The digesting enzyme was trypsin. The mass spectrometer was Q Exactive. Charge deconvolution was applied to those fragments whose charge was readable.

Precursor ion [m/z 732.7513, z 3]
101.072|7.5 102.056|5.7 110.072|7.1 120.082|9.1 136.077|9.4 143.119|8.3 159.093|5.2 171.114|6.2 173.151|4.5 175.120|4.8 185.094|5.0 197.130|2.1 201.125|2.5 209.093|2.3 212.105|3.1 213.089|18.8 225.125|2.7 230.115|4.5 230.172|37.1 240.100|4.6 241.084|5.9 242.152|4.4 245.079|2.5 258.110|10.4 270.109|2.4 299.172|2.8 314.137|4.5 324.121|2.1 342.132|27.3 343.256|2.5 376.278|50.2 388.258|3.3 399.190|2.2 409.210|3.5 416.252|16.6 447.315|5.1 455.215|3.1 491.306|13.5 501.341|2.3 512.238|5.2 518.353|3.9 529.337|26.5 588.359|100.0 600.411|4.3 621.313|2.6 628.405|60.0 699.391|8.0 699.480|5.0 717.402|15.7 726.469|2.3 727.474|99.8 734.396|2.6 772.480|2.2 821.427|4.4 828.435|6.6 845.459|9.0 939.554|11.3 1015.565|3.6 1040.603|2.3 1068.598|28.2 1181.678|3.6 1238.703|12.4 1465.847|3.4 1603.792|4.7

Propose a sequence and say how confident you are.
#1 [TMT6plex]-WLVVPDELGLQEPDK[TMT6plex], confident

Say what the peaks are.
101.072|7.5 [imm(Q)] 102.056|5.7 [imm(E)] 110.072|7.1 [n/a] 120.082|9.1 [n/a] 136.077|9.4 [n/a] 143.119|8.3 [int. LG-CO] 159.093|5.2 [imm(W)] 171.114|6.2 [int. LG] 173.151|4.5 [n/a] 175.120|4.8 [n/a] 185.094|5.0 [int. PD-CO] 197.130|2.1 [int. VP] 201.125|2.5 [n/a] 209.093|2.3 [n/a] 212.105|3.1 [n/a] 213.089|18.8 [int. PD] 225.125|2.7 [n/a] 230.115|4.5 [int. QE-CO] 230.172|37.1 [whole tag] 240.100|4.6 [int. QE-H2O] 241.084|5.9 [n/a] 242.152|4.4 [int. LQ] 245.079|2.5 [int. DE] 258.110|10.4 [int. QE] 270.109|2.4 [n/a] 299.172|2.8 [int. GLQ] 314.137|4.5 [n/a] 324.121|2.1 [int. PDE-H2O] 342.132|27.3 [int. PDE] 343.256|2.5 [n/a] 376.278|50.2 [y1] 388.258|3.3 [a1] 399.190|2.2 [n/a] 409.210|3.5 [n/a] 416.252|16.6 [b1] 447.315|5.1 [n/a] 455.215|3.1 [int. PDEL] 491.306|13.5 [y2] 501.341|2.3 [a2] 512.238|5.2 [int. PDELG] 518.353|3.9 [n/a] 529.337|26.5 [b2] 588.359|100.0 [y3] 600.411|4.3 [a3] 621.313|2.6 [n/a] 628.405|60.0 [b3] 699.391|8.0 [y4-H2O] 699.480|5.0 [a4] 717.402|15.7 [y4] 726.469|2.3 [n/a] 727.474|99.8 [b4] 734.396|2.6 [n/a] 772.480|2.2 [n/a] 821.427|4.4 [n/a] 828.435|6.6 [y5-NH3] 845.459|9.0 [y5] 939.554|11.3 [b6] 1015.565|3.6 [y7] 1040.603|2.3 [a7] 1068.598|28.2 [b7] 1181.678|3.6 [b8] 1238.703|12.4 [b9] 1465.847|3.4 [n/a] 1603.792|4.7 [n/a]

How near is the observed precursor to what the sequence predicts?
The theoretical m/z is 732.7487, which gives an error of +3.5 ppm.

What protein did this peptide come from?
Transcription termination/antitermination protein NusA (nusA, Q0K9B8), residues 62 to 76.

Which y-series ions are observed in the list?
y1, y2, y3, y4, y5 and y7.

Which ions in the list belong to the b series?
b1, b2, b3, b4, b6, b7, b8 and b9.